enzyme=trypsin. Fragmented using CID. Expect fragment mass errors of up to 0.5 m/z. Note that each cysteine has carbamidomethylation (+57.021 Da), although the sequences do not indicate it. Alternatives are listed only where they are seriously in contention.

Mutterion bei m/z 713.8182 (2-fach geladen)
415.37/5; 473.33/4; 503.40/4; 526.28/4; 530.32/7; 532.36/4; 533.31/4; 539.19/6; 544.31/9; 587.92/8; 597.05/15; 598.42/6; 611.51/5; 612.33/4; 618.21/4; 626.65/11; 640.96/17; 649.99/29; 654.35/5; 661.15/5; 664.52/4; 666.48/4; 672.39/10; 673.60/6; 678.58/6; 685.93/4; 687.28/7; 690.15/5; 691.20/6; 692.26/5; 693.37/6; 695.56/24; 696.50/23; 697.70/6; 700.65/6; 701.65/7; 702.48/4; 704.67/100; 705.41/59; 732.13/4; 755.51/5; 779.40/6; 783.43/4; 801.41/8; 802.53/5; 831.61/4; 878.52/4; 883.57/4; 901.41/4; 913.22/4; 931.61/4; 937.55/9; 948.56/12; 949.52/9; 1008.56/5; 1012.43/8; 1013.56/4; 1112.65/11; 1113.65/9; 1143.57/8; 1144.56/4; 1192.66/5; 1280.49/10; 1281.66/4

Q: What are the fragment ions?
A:
mz,ion
415.37,y3
544.31,y4
672.39,y5
801.41,y6
948.56,y7
1192.66,y9
597.05,y9++
883.57,b7
1012.43,b8
1143.57,b9
1280.49,b10
640.96,b10++
526.28,y4-H2O
654.35,y5-H2O
783.43,y6-H2O
704.67,p-H2O++
802.53,y6 isotope
949.52,y7 isotope
1013.56,b8 isotope
1144.56,b9 isotope
1281.66,b10 isotope

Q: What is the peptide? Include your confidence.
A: SFDEFEKEMHK
Certainty: very strong
Runners-up: none in contention

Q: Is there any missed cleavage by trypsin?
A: The missed-cleavage count is 1, with no cut after K7.

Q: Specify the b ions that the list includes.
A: b7, b8, b9 and b10.

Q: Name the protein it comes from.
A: Protein lethal(2)essential for life (CGI_10011375, K1RFF7), residues 32 to 42.

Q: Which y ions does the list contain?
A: y3, y4, y5, y6, y7 and y9.